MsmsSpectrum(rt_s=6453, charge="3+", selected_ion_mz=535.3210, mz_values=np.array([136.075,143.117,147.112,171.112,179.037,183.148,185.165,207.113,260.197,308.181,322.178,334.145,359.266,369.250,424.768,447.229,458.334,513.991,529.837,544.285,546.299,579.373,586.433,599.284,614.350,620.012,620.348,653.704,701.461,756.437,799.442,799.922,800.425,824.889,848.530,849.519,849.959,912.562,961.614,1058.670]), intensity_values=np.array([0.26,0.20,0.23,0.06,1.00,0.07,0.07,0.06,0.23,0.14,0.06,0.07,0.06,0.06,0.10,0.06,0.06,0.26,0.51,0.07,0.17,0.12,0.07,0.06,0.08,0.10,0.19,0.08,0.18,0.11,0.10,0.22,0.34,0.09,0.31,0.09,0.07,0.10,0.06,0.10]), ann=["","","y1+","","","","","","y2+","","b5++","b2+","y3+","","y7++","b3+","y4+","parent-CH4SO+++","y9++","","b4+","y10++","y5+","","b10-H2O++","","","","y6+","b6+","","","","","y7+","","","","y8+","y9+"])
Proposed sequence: M[Oxidation]K[Carboxymethyl]LVPLFDKVVLK
Assignment confidence: 75%
Runners-up: something unlisted, 25%
Measured neutral mass: 1602.941 Da

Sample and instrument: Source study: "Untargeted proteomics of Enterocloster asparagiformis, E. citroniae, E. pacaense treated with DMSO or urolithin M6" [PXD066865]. Experimental condition: material: cell lysate; treatment: vehicle (DMSO); time: 4 h. Digestion of the proteins employed trypsin. For these measurements the instrument was Orbitrap Fusion.